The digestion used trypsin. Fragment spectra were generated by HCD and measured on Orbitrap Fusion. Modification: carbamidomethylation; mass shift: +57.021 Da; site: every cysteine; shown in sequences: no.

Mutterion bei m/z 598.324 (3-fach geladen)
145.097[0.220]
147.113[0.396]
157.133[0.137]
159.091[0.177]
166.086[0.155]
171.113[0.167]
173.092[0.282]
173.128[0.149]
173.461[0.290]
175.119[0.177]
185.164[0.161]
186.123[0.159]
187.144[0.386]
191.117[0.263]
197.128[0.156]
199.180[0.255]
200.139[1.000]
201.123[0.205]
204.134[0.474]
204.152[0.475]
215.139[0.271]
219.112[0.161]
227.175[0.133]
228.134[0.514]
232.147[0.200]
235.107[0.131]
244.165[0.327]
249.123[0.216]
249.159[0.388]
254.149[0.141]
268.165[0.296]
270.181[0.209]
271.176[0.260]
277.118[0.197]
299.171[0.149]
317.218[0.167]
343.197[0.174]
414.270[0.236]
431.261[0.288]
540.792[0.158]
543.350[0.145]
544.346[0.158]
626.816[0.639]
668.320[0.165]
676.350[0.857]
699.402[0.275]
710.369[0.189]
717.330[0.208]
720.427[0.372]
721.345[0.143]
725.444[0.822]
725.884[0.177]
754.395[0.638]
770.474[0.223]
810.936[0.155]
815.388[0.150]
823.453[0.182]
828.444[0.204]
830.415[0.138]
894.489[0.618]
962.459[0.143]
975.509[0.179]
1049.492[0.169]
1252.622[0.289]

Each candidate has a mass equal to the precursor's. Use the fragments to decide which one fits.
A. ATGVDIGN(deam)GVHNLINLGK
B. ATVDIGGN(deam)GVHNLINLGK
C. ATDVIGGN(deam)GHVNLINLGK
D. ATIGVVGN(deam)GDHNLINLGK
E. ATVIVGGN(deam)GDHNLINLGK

D
Match counts for b and y ions: 7 for A, 7 for B, 7 for C, 14 for D and 10 for E.

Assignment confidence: 95%
Peak labels: 145.10 is a2+ | 147.11 is y1+ | 173.09 is b2+ | 186.12 is y2-H2O+ | 204.13 is y2+ | 268.17 is b3-H2O+ | 270.18 is internal IGV | 317.22 is y3+ | 343.20 is b4+ | 431.26 is y4+ | 540.79 is y10++ | 544.35 is y5+ | 626.82 is y12++ | 676.35 is y13++ | 725.88 is y14++ | 754.40 is y15++ | 810.94 is y16++ | 1252.62 is y12+